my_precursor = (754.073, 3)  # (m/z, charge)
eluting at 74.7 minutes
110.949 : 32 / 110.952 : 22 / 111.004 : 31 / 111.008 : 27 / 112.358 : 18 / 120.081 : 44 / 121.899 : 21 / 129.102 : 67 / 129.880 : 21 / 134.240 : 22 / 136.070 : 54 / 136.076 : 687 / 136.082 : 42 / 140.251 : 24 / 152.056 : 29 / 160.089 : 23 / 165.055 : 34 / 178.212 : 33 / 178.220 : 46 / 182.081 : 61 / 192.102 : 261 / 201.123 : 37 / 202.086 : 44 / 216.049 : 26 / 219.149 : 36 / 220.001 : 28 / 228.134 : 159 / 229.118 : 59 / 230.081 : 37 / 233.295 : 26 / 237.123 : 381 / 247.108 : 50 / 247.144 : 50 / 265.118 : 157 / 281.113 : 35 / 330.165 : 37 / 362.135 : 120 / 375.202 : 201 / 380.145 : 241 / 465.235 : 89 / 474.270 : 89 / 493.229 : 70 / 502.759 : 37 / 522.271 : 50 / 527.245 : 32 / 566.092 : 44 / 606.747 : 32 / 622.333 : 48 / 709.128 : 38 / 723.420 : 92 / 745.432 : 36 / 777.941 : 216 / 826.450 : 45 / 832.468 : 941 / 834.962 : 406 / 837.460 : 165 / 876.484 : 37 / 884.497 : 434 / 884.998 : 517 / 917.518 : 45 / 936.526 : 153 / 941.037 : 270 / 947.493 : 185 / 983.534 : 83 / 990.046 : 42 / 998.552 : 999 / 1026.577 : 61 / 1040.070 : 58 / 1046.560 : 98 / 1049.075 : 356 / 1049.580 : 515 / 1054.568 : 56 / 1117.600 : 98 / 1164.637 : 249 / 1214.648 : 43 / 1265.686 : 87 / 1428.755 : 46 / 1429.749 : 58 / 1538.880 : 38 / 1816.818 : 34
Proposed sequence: YTDLVNPRAIAVDPIRGNLY, probability 99%
Modified residues: none
Molecular formula: C102H162N28O30
Monoisotopic mass: 2259.2012 Da
Bond coverage: 13 of 19
Protein match: Nidogen-2 (NID2, Q14112)
Taxon: Homo sapiens
Precursor neutral mass: 2259.197 Da
Identified fragments: 182.081 = y1, 622.333 = y5, 832.468 = y7, 947.493 = y8, 1046.560 = y9, 1117.600 = y10, 777.941 = y14++, 834.962 = y15++, 884.497 = y16++, 941.037 = y17++, 998.552 = y18++, 1049.075 = y19++, 265.118 = b2, 380.145 = b3, 493.229 = b4, 1214.648 = b11, 1428.755 = b13, 983.534 = b18++, 1040.070 = b19++, 826.450 = y15-NH3++, 990.046 = y18-NH3++, 247.108 = b2-H2O, 362.135 = b3-H2O, 237.123 = a2, 465.235 = a4, 201.123 = int. DL-CO, 228.134 = int. NL, 229.118 = int. DL, 330.165 = int. TDL, 136.076 = Y immonium, 884.998 = y16++ M+1, 1049.580 = y19++ M+1, 1429.749 = b13 M+1

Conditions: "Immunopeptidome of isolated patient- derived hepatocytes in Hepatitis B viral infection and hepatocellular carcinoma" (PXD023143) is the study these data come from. Sample: Homo sapiens. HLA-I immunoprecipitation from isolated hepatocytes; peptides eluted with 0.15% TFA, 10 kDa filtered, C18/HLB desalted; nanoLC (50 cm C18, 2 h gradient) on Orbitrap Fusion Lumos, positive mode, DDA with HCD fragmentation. Conditions of this sample: extract: HLA-I bound peptides (immunoprecipitation). No protease was added before measurement. Spectra were acquired by HCD fragmentation; the instrument was Orbitrap Fusion Lumos.